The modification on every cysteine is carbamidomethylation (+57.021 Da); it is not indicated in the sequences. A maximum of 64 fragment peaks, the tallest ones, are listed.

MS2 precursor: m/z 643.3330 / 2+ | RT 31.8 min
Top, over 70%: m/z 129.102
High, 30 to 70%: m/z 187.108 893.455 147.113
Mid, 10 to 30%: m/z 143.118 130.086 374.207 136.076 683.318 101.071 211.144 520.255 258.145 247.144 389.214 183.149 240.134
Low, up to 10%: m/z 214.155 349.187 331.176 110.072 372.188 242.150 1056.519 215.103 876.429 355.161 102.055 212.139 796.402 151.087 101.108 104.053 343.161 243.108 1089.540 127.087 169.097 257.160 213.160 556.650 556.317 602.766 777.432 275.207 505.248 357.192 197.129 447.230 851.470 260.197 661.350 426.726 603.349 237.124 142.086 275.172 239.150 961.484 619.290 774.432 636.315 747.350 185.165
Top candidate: KTYPLYMNQK, almost certain, 99%
PTMs: none; Formula: C59H92N14O16S; Monoisotopic mass: 1284.6536 Da; Error: -1.7 ppm; Share of listed intensity explained: 55%; Bonds covered: 8 of 9; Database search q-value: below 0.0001; Protein: N-myc-interactor (Nmi, O35309); Position in protein: 221-230
Labelled peaks:
y1-H2O+	129.102
y7+	893.455
y1+	147.113
y1-NH3+	130.086
int. YPL	374.207
Y immonium	136.076
y5+	683.318
Q immonium	101.071
y4+	520.255
y2-NH3+	258.145
y3+	389.214
y3-NH3+	372.188
y8+	1056.519
y7-NH3+	876.429
b2-H2O+	212.139
y6+	796.402
a1+	101.108
M immonium	104.053
y2-H2O+	257.160
int. PLYM	505.248
y7++	447.230
b5+	603.349
y2+	275.172
int. PLYMN	619.290
int. PLYMNQ	747.350

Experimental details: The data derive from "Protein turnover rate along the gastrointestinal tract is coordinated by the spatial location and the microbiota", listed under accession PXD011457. In terms of species, the sample is from Mus musculus. enzyme=trypsin. The spectra were recorded with HCD fragmentation.